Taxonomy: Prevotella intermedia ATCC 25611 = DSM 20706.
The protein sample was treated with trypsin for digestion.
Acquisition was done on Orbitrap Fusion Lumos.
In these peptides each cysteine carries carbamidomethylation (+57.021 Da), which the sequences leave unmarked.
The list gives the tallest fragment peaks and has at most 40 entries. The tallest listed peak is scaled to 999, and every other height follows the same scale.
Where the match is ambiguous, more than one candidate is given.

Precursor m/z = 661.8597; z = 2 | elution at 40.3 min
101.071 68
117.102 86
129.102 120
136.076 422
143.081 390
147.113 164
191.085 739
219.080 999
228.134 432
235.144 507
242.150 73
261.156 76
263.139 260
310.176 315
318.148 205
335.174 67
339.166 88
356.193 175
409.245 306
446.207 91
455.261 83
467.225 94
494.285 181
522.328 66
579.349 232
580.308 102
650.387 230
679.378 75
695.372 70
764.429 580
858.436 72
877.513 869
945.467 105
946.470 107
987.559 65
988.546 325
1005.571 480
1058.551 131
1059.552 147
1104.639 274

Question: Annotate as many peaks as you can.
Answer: b2 219.080; y8 877.513; a2 191.085; y7 764.429; int(VY-CO) 235.144; y9 1005.571; int(VQ) 228.134; Y immonium 136.076; y9-NH3 988.546; y2 310.176; y3 409.245; y10 1104.639; int(VY) 263.139; y5 579.349; y6 650.387; b3 318.148; int(QLN) 356.193; y1 147.113; y1-H2O 129.102; b4 446.207; int(VQLN) 455.261; int(QL) 242.150; Q immonium 101.071; y4 522.328

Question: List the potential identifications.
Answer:
1. SMVQLNAGIVYK (high)

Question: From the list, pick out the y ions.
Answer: y1, y2, y3, y4, y5, y6, y7, y8, y9 and y10.

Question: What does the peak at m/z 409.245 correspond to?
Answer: The peak at m/z 409.245 is y3: the last 3 residues (VYK), charge 1+.

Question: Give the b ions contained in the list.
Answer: b2, b3 and b4.

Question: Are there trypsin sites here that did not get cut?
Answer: Zero.